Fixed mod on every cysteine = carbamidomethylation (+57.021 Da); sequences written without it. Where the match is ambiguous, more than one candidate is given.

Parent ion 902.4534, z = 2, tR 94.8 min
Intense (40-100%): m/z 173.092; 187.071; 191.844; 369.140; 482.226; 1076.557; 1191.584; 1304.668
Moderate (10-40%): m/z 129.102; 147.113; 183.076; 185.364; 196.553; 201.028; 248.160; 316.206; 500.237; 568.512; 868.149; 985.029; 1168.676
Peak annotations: 147.11 y1+ +K; 248.16 y2+ +T; 1076.56 y11+; 1191.58 y12+ +D; 1304.67 y13+ +L; 500.24 b5+; 129.10 y1-H2O+; 183.08 b2-H2O+; 369.14 b4-H2O+; 482.23 b5-H2O+; 173.09 a2+; 187.07 int. EG
Leading candidate: EAEGLLDSAAQETAAVTK, 0.90
PTMs: none
Calculated monoisotopic mass: 1802.8898 Da
Error: +1.4 ppm
Explained intensity: 67%
Backbone bonds with an ion: 5 of 17
Protein: ATPase family AAA domain containing 3A (ATAD3A, A0A671VQ31)
Taxon: Sparus aurata

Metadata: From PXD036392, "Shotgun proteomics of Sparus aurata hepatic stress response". Sample: Sparus aurata. Recorded for this sample: material: liver; trial: overcrowding; time: 54 days. Digestion was done with trypsin. The instrument used was Q Exactive.